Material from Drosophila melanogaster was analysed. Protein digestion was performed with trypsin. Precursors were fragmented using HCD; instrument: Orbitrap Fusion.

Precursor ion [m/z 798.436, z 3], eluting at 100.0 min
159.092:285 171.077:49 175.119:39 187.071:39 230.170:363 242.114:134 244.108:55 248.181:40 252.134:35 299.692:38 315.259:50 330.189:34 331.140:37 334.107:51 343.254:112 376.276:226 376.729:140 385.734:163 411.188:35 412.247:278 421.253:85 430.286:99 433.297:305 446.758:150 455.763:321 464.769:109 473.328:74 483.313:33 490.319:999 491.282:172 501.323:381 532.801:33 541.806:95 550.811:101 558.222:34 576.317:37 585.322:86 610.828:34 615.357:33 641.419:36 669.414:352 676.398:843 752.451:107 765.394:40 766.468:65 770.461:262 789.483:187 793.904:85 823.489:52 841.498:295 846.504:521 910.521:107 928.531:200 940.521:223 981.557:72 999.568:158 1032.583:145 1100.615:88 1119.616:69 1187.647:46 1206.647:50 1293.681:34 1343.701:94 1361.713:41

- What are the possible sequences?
  (tmt)-ISAPATASATSSSWGLWGGK(tmt) [very strong, 99%]

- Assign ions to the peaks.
  immonium W 159.092
tag ion 230.170
int. WG 244.108
a1 315.259
y4-NH3^2 330.189
int. SWG 331.140
b1 343.254
y1 376.276
b2 430.286
y2 433.297
a3 473.328
b3-H2O 483.313
y3 490.319
b3 501.323
a5 641.419
b5 669.414
y4 676.398
b6-H2O 752.451
b6 770.461
y5 789.483
b7-H2O 823.489
b7 841.498
y6 846.504
b8-H2O 910.521
b8 928.531
b9-H2O 981.557
b9 999.568
y7 1032.583
b10 1100.615
y8 1119.616
b11 1187.647
y9 1206.647
y10 1293.681
b13-H2O 1343.701
b13 1361.713

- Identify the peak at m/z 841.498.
  The peak at m/z 841.498 is assigned to b7, which represents the first 7 residues (ISAPATA), charge 1+.